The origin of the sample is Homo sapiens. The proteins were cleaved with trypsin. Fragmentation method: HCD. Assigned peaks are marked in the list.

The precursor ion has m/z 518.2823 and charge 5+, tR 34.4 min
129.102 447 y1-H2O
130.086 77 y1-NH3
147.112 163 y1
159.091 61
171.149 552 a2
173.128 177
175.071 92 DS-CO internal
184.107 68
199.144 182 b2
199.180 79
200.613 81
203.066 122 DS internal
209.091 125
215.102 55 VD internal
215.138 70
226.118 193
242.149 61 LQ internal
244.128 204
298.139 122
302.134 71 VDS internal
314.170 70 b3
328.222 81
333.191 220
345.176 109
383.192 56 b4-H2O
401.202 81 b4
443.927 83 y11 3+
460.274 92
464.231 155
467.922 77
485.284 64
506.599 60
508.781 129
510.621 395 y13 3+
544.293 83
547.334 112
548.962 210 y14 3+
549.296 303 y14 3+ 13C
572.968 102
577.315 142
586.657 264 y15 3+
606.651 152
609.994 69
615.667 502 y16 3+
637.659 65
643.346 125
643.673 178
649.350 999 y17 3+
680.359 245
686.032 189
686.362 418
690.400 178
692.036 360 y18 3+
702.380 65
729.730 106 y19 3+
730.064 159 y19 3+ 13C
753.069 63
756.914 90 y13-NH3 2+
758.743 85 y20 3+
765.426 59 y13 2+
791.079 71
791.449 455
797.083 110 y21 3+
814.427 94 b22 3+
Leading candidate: VVDSLQTSLDAETRSRNEALRVK
Posterior probability: 0.99
Alternative assignments: none in contention
Modified residues: none; Chemical formula: C107H187N35O39; Calculated mass: 2586.3725 Da; Error: +1.0 ppm; Bonds covered: 11 of 22